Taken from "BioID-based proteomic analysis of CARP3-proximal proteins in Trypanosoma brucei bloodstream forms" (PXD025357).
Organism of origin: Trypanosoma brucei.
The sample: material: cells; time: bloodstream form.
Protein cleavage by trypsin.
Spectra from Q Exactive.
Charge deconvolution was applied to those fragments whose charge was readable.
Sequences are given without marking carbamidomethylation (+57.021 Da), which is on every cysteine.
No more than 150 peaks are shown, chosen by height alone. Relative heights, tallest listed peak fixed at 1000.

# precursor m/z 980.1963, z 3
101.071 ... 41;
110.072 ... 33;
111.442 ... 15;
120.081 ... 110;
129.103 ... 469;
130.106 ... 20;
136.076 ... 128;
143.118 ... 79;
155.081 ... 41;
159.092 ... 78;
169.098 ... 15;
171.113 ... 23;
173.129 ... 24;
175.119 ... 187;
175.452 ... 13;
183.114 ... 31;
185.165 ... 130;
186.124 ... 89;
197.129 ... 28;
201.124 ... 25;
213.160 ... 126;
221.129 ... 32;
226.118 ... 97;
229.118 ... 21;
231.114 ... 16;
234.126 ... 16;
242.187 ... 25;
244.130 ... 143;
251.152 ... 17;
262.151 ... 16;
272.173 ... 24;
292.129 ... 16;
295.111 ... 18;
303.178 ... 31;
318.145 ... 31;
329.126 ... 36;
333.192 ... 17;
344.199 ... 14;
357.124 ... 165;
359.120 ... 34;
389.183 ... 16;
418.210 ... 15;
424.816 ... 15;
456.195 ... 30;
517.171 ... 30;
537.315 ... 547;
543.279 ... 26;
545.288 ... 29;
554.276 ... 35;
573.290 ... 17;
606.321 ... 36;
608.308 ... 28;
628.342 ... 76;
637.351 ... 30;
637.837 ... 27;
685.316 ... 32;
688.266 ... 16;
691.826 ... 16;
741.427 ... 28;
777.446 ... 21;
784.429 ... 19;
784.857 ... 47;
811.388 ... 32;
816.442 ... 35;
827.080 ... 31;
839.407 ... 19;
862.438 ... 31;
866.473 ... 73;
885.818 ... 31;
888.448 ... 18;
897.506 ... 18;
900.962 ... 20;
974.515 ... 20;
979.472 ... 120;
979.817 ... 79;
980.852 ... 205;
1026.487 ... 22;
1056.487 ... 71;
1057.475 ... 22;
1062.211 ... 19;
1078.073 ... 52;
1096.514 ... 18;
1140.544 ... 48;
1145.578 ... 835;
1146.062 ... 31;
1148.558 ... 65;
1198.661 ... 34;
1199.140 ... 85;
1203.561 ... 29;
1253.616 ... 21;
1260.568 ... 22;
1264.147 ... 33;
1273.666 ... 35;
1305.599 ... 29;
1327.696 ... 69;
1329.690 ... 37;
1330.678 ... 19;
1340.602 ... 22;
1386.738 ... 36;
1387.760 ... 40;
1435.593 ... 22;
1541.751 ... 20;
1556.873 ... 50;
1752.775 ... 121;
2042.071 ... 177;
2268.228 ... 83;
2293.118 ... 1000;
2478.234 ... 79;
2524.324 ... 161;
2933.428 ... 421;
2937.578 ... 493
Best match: GIDKQ[Deamidated]GALLLEQDGIIKPWMGGEISLR (80%)
Neutral mass: 2937.567 Da
Assignments: 175.119: y1 | 862.438: y8 | 1145.578: y10 | 573.290: y10++ | 1273.666: y11 | 637.351: y11++ | 1386.738: y12 | 1556.873: y14 | 2042.071: y18 | 1078.073: y19++ | 2268.228: y20 | 1198.661: y22++ | 171.113: b2 | 543.279: b5 | 784.429: b8 | 897.506: b9 | 628.342: y11-H2O++ | 741.427: y13-H2O++ | 143.118: a2 | 974.515: prec-NH3+++ | 101.071: immonium Q | 159.092: immonium W